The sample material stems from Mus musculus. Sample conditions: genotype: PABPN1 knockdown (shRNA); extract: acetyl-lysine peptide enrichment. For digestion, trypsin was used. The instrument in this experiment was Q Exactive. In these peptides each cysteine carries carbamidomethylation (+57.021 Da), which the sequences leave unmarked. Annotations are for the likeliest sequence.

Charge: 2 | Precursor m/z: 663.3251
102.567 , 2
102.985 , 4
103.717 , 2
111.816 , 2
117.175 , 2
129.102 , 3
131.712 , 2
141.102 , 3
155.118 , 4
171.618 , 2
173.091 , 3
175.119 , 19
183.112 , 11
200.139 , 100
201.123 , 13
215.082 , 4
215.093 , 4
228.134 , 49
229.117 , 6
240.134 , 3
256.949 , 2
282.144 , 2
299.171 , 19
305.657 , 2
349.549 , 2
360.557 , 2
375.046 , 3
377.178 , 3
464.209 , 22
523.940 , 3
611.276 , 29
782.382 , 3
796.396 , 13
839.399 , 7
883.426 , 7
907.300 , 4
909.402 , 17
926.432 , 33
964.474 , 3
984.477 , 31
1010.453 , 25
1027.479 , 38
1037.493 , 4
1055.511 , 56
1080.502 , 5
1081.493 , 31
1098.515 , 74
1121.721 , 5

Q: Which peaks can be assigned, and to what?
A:
- internal-AT, 173.091
- y1, 175.119
- a2, 200.139
- b2, 228.134
- b3-NH3, 282.144
- b3, 299.171
- y3, 377.178
- y4, 464.209
- y5, 611.276
- y6, 782.382
- y7, 839.399
- y8-NH3, 909.402
- y8, 926.432
- y9-NH3, 1010.453
- y9, 1027.479
- y10-H2O, 1080.502
- y10-NH3, 1081.493
- y10, 1098.515

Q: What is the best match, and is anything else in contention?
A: NIATSGK[Carbamyl]FSSDR
ID confidence: 90%
Competing matches: n/a

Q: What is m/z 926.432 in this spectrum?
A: m/z 926.432: y8, the last 8 residues (SGKFSSDR), charge 1+.

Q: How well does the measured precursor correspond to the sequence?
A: The calculated m/z equals 663.3258; accordingly, the error equals -1.1 ppm.